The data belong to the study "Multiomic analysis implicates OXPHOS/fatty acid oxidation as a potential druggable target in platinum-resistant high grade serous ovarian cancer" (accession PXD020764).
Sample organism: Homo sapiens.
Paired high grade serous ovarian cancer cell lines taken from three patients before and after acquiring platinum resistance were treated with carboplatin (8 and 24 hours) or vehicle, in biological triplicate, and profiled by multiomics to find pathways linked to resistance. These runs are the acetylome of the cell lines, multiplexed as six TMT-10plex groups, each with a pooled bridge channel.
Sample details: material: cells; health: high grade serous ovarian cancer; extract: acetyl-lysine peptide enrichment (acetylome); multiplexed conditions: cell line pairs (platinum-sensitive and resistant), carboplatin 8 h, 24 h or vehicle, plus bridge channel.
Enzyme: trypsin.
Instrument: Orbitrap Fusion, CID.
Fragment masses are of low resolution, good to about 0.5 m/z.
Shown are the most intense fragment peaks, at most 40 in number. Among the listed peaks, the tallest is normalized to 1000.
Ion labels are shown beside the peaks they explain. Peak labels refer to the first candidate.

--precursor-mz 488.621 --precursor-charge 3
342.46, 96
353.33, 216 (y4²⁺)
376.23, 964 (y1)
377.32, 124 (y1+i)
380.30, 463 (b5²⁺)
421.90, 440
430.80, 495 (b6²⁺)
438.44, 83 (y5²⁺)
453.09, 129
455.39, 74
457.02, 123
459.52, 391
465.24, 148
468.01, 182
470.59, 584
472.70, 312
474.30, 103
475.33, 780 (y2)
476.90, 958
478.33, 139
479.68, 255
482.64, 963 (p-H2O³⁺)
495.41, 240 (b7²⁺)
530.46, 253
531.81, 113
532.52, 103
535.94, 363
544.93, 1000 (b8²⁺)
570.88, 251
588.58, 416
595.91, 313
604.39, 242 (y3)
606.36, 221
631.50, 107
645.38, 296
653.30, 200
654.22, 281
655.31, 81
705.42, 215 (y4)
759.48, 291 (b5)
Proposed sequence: (+229.16)-SSQGK(+42.01)TEVK(+229.16) (confidence 99%)
Monoisotopic mass: 1462.8397 Da | Bonds covered: 5 of 8 | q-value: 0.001 | Protein's organism: Homo sapiens | Precursor neutral mass: 1462.841 Da | Order taken from the database: S1-G4